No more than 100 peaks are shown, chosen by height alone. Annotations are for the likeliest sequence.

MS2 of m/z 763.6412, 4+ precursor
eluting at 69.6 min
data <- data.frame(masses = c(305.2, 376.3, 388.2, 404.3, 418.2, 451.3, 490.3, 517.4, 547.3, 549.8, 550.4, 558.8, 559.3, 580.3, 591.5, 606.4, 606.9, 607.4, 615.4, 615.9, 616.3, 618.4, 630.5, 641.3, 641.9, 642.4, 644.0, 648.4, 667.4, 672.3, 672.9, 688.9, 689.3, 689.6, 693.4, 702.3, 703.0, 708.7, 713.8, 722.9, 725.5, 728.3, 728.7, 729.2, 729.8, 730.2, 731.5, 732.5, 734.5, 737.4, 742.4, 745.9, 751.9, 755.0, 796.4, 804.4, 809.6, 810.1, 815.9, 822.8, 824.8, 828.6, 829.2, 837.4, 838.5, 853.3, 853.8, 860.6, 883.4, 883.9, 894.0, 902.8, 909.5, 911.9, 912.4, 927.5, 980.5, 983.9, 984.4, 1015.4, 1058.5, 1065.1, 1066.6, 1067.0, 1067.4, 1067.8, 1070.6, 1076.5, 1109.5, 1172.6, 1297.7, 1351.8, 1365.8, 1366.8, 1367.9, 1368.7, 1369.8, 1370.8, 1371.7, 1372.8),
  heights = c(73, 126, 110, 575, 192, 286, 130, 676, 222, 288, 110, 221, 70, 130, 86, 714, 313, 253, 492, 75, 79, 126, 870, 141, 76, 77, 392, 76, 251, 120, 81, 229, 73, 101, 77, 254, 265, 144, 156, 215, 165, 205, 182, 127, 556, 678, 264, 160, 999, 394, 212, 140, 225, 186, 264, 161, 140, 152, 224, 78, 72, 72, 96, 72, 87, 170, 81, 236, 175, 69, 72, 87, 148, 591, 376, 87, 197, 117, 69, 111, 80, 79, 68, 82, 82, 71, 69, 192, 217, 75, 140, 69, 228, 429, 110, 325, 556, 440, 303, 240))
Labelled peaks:
m/z 550.4: y2 +K[TMTpro]V
m/z 837.4: y5 +ETG
m/z 1067.4: y7 +DD
m/z 804.4: y13(2+)
m/z 883.4: y15(2+) +GT
m/z 911.9: y16(2+) +G
m/z 1015.4: b6
m/z 644.0: b9(2+) +TIG
m/z 838.5: b14(2+)
m/z 1172.6: b20(2+)
Suggested sequence: [TMTpro]-YTSAC[Carbamidomethyl]QTIGGTSGSPVIDDETGK[TMTpro]V
Confidence in the match: 90%
Runners-up: none in contention
Elemental formula: C117[13C]14H213N29[15N]4O47S; Calculated mass: 3050.5363 Da; Error: -0.2 ppm; Share of listed intensity explained: 9%; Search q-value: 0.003; Organism: Streptomyces formicae; Measured neutral mass: 3050.536 Da; Order not shown by the fragments: Y1-Q6, T7-I8, G10-T11, S12-S14, P15-I17, T21-G22, K23-V24

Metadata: The origin of the sample is Streptomyces formicae. Conditions of this sample: material: whole-cell biomass; medium: SFM agar; time: 5 days growth. Protease: trypsin. Acquired on Orbitrap Eclipse with CID. Fragment tolerance: 0.5 m/z.